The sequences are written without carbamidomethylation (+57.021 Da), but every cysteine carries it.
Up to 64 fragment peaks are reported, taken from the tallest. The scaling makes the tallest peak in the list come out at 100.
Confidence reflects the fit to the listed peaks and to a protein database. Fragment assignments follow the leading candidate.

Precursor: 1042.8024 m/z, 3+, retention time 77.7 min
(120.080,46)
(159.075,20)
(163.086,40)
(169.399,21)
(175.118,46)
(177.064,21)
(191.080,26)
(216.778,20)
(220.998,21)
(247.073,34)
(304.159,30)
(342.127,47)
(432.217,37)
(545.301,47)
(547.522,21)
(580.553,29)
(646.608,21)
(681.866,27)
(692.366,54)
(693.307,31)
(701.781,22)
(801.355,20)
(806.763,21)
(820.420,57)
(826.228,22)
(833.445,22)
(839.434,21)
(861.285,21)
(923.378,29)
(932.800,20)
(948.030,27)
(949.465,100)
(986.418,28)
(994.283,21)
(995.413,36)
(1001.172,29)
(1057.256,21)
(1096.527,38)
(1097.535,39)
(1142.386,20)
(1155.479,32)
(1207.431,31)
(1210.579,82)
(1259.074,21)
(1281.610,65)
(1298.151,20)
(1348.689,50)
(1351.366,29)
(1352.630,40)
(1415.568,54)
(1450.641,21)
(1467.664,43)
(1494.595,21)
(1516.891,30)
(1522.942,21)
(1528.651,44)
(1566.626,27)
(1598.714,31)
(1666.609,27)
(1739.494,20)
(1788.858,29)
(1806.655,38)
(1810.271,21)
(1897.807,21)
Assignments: 120.080 [imm F] | 163.086 [a1] | 175.118 [y1] | 191.080 [b1] | 247.073 [MD internal] | 304.159 [y2] | 432.217 [y3] | 545.301 [y4] | 692.366 [y5] | 820.420 [y6] | 923.378 [b16²⁺] | 949.465 [y7] | 1096.527 [y8] | 1097.535 [y8+i] | 1210.579 [y9] | 1281.610 [y10] | 1352.630 [y11] | 1415.568 [b12] | 1450.641 [y12-NH3] | 1467.664 [y12] | 1528.651 [b13] | 1598.714 [y13]
Hits: {"[+43.0058]-FTLDCTHPVEDGIMDAANFEQFLQER": "secure, 99%"}
Modified residues: carbamylation on the N-terminus | Precursor error: -0.2 ppm | From protein: Large ribosomal subunit protein eL22 (RPL22, P35268) | Location: 21-46 | Protein's organism: Homo sapiens | Neutral mass: 3125.385 Da | Residues whose order the peaks leave open: T2-G12

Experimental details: Organism of origin: Homo sapiens. Recorded for this sample: clinical group: histologically normal; time: fetal; material: testis; extract: basic reversed-phase peptide fractionation; method: basic reversed-phase fractionation, LTQ Orbitrap Elite; fraction: 09. Protease used: trypsin. Fragmentation used: HCD.